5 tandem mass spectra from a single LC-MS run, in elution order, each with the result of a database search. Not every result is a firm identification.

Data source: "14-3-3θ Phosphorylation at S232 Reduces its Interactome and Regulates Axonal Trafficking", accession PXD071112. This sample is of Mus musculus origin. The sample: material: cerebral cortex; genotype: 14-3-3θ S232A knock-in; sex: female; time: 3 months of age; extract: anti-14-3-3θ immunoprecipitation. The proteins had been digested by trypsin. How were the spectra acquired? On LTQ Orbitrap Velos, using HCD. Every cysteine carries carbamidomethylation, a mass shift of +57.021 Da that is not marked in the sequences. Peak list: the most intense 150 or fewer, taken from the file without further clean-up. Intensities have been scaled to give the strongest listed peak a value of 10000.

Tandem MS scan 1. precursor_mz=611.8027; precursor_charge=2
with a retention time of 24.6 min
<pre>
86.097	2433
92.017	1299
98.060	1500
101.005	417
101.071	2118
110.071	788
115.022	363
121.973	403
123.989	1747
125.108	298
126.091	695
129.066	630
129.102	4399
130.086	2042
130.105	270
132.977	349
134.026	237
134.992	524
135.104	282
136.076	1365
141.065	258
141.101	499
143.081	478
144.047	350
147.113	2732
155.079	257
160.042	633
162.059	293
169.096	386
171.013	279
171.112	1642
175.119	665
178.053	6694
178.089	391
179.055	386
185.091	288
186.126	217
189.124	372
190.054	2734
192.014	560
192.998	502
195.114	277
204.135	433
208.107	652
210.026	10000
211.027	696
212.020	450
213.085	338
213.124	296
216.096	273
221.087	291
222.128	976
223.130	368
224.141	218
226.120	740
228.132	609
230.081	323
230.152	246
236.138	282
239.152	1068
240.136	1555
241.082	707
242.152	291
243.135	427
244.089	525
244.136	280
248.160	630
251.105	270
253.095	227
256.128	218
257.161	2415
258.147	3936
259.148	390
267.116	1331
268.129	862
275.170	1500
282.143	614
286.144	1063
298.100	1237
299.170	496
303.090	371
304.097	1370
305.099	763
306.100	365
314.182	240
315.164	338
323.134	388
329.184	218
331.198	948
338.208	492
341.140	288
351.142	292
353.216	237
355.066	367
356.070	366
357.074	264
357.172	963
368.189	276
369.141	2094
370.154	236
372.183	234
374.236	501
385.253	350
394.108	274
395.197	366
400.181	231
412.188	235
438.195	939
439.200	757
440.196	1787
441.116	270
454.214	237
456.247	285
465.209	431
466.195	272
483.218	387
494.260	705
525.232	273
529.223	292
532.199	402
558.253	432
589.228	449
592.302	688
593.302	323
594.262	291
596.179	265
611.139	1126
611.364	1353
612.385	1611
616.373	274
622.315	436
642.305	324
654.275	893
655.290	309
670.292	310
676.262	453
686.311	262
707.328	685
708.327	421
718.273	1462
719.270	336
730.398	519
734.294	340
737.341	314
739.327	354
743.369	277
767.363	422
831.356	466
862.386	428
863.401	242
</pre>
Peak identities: no assignments
Rank 1: unassigned

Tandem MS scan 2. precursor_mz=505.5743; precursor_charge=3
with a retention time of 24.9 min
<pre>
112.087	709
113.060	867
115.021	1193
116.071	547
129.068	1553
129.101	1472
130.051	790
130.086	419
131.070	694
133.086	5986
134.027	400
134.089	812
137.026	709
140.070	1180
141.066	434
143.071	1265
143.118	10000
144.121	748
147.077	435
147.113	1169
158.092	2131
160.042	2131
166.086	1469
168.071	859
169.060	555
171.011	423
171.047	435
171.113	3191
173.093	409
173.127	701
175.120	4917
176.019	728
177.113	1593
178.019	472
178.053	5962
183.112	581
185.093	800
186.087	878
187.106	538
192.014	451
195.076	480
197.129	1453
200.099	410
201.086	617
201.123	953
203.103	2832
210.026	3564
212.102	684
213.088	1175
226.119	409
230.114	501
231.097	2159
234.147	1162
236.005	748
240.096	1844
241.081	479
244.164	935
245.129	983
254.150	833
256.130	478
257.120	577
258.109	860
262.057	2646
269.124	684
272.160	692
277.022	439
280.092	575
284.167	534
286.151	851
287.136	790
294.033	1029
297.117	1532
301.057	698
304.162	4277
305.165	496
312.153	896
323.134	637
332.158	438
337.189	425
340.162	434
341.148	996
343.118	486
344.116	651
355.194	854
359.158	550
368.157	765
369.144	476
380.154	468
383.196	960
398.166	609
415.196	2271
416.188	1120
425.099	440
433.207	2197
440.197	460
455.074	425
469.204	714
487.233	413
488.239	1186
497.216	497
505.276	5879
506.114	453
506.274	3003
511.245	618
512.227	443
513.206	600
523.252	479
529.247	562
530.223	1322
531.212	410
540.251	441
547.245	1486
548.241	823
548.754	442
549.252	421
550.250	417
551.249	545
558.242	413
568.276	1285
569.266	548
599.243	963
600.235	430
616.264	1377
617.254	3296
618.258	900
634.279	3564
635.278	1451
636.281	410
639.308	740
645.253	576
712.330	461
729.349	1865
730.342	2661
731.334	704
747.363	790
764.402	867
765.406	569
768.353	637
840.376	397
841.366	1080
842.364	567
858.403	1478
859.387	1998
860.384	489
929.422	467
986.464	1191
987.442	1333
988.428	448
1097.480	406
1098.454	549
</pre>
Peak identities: 175.120: y(1); 304.162: y(2); 433.207: y(3); 547.245: y(4); 634.279: y(5); 747.363: y(6); 171.113: b(2); 272.160: b(3); 383.196: b(4); 511.245: b(5); 568.276: b(6); 639.308: b(7); 768.353: b(8); 158.092: y(1)-NH3; 286.151: y(2)-H2O; 287.136: y(2)-NH3; 415.196: y(3)-H2O; 529.247: y(4)-H2O; 530.223: y(4)-NH3; 616.264: y(5)-H2O; 617.254: y(5)-NH3; 729.349: y(6)-H2O; 730.342: y(6)-NH3; 858.403: y(7)-H2O; 859.387: y(7)-NH3; 929.422: y(8)-H2O; 986.464: y(9)-H2O; 987.442: y(9)-NH3; 558.242: y(10)-NH3++; 254.150: b(3)-H2O; 551.249: b(6)-NH3; 143.118: a(2); 244.164: a(3); 129.068: int(GA); 173.093: int(AE-CO); 173.127: int(VT-CO); 183.112: int(VT-H2O); 185.093: int(TE[Dehydrated]-CO); 186.087: int(QG); 195.076: int(TE[Dehydrated]-H2O); 201.086: int(AE); 201.123: int(VT); 212.102: int(E[Dehydrated]Q-CO); 213.088: int(TE[Dehydrated]); 240.096: int(E[Dehydrated]Q); 258.109: int(GAE); 297.117: int(E[Dehydrated]QG); 312.153: int(VTE[Dehydrated]); 323.134: int(TE[Dehydrated]Q-H2O); 341.148: int(TE[Dehydrated]Q); 368.157: int(E[Dehydrated]QGA); 398.166: int(TE[Dehydrated]QG); 112.087: imm(R-NH3); 144.121: a(2) isotope; 305.165: y(2) isotope; 618.258: y(5)-NH3 isotope; 635.278: y(5) isotope; 636.281: y(5) 2nd isotope; 860.384: y(7)-NH3 isotope
Rank 1: AVTE[Dehydrated]QGAELSNEER 40% / AVTEQGAE[Dehydrated]LSNEER 35% / AVT[Dehydrated]EQGAELSNEER 10%

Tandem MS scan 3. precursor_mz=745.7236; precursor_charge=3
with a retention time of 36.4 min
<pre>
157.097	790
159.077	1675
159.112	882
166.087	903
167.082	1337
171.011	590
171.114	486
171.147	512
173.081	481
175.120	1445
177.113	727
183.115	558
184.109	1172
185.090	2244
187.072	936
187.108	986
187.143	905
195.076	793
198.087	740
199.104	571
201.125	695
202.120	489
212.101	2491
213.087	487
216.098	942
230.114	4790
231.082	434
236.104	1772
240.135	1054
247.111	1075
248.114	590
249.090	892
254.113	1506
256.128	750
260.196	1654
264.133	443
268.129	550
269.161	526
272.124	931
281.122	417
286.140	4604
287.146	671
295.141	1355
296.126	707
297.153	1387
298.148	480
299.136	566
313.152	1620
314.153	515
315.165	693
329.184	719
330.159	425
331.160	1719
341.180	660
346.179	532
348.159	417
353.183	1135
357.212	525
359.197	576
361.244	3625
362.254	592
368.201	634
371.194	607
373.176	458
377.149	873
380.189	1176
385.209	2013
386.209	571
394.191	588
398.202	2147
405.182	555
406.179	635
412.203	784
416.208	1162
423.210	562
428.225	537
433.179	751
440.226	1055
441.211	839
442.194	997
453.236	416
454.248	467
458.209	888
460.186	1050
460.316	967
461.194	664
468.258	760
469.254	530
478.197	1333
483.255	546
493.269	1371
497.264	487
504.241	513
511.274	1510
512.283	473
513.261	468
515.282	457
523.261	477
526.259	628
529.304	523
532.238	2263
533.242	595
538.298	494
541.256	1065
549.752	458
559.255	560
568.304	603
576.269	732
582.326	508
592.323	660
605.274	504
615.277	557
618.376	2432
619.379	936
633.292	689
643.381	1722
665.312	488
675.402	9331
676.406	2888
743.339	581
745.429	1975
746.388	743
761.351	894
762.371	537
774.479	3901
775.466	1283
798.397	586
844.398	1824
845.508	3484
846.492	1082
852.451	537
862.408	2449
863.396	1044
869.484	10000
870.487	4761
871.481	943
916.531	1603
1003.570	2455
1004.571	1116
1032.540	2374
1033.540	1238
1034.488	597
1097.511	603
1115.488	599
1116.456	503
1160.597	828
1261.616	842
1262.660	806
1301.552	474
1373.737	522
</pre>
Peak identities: 260.196: y(2); 361.244: y(3); 460.316: y(4); 618.376: y(6); 675.402: y(7); 774.479: y(8); 845.508: y(9); 916.531: y(10); 1003.570: y(11); 1373.737: y(15); 852.451: y(18)++; 187.072: b(2); 286.140: b(3); 385.209: b(4); 532.238: b(5); 633.292: b(6); 761.351: b(7); 862.408: b(8); 268.129: b(3)-H2O; 615.277: b(6)-H2O; 743.339: b(7)-H2O; 798.397: b(8)-CH4SO; 844.398: b(8)-H2O; 1115.488: b(11)-H2O; 159.077: a(2); 357.212: a(4); 198.087: int(GGT-H2O); 212.101: int(SAA-H2O); 216.098: int(GGT); 230.114: int(SAA); 254.113: int(PSS-H2O); 272.124: int(PSS); 313.152: int(TQT-H2O); 315.165: int(VGGT); 329.184: int(VSAA); 331.160: int(TQT); 346.179: int(VVM[Oxidation]); 348.159: int(VM[Oxidation]T); 371.194: int(PSSV); 377.149: int(M[Oxidation]TQ); 478.197: int(M[Oxidation]TQT); 287.146: b(3) isotope; 314.153: int(TQT-H2O) isotope; 386.209: b(4) isotope; 533.242: b(5) isotope; 619.379: y(6) isotope; 676.406: y(7) isotope; 1004.571: y(11) isotope
Rank 1: ADVVM[Oxidation]TQTPSSVSAAVGGTVTIK 75%

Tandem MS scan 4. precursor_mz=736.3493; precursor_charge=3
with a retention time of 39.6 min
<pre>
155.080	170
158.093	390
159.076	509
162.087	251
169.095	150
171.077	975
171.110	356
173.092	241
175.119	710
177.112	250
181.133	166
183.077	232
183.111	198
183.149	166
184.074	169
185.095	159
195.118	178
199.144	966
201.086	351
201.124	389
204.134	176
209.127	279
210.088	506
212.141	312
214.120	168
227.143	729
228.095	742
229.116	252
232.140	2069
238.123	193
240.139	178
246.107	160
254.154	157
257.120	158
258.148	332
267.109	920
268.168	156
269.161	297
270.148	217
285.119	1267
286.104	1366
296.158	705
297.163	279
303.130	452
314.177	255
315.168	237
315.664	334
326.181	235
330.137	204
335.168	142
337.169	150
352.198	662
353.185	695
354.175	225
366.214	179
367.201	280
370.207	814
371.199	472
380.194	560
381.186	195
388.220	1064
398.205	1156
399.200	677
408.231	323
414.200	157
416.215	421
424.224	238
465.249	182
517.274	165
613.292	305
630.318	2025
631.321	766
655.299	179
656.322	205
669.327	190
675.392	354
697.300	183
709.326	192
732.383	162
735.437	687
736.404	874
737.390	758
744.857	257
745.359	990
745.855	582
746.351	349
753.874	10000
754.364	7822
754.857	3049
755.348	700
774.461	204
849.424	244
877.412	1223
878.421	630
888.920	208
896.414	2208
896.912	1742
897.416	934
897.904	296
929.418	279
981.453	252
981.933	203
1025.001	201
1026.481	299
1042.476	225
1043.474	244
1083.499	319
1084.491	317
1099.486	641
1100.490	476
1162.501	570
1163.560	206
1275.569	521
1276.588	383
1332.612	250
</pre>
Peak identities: 175.119: y(1); 232.140: y(2); 517.274: y(5); 630.318: y(6); 315.664: y(6)++; 929.418: y(9); 1026.481: y(10); 1083.499: y(11); 753.874: y(15)++; 896.414: y(18)++; 981.453: y(20)++; 1025.001: y(21)++; 159.076: b(2); 246.107: b(3); 303.130: b(4); 416.215: b(5); 158.093: y(1)-NH3; 613.292: y(6)-NH3; 744.857: y(15)-H2O++; 745.359: y(15)-NH3++; 228.095: b(3)-H2O; 285.119: b(4)-H2O; 398.205: b(5)-H2O; 1163.560: b(13)-H2O; 388.220: a(5); 155.080: int(GP); 171.077: int(P[Oxidation]G); 286.104: int(P[Oxidation]GD); 631.321: y(6) isotope; 745.855: y(15)-NH3++ isotope; 746.351: y(15)-NH3++ 2nd isotope; 896.912: y(18)++ isotope; 897.416: y(18)++ 2nd isotope
Rank 1: GTSGLP[Oxidation]GDP[Oxidation]GPRGPP[Oxidation]GEP[Oxidation]GVEGR 65%

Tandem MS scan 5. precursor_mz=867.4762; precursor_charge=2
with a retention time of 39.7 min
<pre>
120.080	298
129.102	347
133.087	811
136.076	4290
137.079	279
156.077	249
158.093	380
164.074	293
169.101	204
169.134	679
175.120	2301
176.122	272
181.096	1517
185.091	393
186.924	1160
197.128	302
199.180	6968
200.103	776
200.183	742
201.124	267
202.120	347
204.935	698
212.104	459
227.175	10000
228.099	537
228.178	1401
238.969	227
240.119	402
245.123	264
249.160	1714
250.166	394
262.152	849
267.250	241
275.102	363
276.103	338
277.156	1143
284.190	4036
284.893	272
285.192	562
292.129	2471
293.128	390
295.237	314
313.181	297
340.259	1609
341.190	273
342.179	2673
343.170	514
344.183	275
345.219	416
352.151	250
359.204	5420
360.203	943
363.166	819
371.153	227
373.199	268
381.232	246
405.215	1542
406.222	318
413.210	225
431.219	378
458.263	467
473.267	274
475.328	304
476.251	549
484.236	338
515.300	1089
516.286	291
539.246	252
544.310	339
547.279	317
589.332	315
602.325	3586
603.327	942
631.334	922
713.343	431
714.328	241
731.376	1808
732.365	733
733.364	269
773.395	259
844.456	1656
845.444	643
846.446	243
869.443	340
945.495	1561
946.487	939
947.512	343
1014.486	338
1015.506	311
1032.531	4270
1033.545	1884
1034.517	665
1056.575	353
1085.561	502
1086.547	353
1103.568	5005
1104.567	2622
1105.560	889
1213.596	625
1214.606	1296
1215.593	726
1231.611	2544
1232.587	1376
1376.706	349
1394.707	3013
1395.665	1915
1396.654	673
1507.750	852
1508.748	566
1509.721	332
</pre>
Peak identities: no assignments
Rank 1: unassigned